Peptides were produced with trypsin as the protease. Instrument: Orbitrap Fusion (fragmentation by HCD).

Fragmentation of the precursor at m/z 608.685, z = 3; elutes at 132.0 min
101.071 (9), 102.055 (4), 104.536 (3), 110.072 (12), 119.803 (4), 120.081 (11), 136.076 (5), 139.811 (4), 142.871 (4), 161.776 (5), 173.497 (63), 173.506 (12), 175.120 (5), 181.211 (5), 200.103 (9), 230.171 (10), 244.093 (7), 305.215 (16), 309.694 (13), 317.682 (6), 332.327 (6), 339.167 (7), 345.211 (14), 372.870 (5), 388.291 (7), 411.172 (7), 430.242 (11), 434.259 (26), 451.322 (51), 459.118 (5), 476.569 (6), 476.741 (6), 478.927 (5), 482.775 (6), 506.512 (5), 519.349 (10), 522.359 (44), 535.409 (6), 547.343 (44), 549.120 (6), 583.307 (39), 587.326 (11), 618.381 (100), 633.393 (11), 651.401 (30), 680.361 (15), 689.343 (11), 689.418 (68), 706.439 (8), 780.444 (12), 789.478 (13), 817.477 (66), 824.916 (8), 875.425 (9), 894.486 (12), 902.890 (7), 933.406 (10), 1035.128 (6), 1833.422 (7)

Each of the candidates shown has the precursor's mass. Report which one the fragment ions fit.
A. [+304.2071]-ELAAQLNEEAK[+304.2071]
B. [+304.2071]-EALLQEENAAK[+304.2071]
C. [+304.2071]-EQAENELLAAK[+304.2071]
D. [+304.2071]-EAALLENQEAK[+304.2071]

The answer is A, [+304.2071]-ELAAQLNEEAK[+304.2071]. b and y ions matched in the spectrum: 10 for A, 4 for B, 3 for C and 5 for D.

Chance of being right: 99%
Peak assignments: immonium Q at 101.071, immonium E at 102.055, internal AQ at 200.103, internal NE at 244.093, whole tag at 305.215, b1 at 434.259, y1 at 451.322, a2 at 519.349, y2 at 522.359, b2 at 547.343, b3 at 618.381, y3-H2O at 633.393, y3 at 651.401, b4 at 689.418, y4 at 780.444, a5 at 789.478, b5 at 817.477, y5 at 894.486